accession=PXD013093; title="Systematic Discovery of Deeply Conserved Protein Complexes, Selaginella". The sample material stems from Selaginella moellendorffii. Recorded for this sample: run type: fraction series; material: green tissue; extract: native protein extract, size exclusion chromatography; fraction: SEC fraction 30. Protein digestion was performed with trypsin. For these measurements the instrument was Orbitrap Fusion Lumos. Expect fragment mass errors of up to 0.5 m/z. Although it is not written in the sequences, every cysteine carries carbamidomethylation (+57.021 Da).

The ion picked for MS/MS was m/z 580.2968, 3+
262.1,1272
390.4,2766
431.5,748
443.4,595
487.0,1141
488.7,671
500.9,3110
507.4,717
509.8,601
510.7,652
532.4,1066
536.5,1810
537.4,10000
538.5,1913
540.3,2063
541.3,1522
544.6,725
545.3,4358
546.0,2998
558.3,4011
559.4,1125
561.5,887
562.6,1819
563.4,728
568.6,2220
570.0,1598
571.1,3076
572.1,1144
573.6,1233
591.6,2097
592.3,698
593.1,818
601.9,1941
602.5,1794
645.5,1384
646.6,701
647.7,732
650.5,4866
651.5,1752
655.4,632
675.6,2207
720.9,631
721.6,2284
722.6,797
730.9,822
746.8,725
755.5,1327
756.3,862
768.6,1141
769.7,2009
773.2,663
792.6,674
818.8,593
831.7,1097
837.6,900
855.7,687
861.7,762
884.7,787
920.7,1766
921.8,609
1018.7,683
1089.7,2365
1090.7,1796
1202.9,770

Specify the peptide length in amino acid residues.
Length: 15 residues.

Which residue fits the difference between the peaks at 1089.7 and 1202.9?
Peak-to-peak difference 113.2; matches leucine or isoleucine (L/I), residue mass 113.1.

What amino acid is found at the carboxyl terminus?
That is arginine (R).

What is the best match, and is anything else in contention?
NDQSIPLSYALFQSR (confidence 99%)

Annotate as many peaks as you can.
262.1: y2, 390.4: y3, 537.4: y4, 650.5: y5, 721.6: y6, 884.7: y7, 591.6: y10++, 755.5: y13++, 558.3: b5, 655.4: b6, 768.6: b7, 855.7: b8, 1018.7: b9, 1089.7: b10, 545.3: b10++, 1202.9: b11, 601.9: b11++, 675.6: b12++, 540.3: b5-H2O, 837.6: b8-H2O, 500.9: b9-H2O++, 536.5: b10-H2O++, 593.1: b11-H2O++, 538.5: y4 isotope, 559.4: b5 isotope, 651.5: y5 isotope, 722.6: y6 isotope, 1090.7: b10 isotope

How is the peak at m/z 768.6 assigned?
m/z 768.6: b7, the first 7 residues (NDQSIPL), charge 1+.

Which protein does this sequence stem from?
Glucan endo-1,3-beta-D-glucosidase (SELMODRAFT_233178, D8S5L2), residues 200 to 214.

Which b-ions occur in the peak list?
b5, b6, b7, b8, b9, b10, b11 and b12.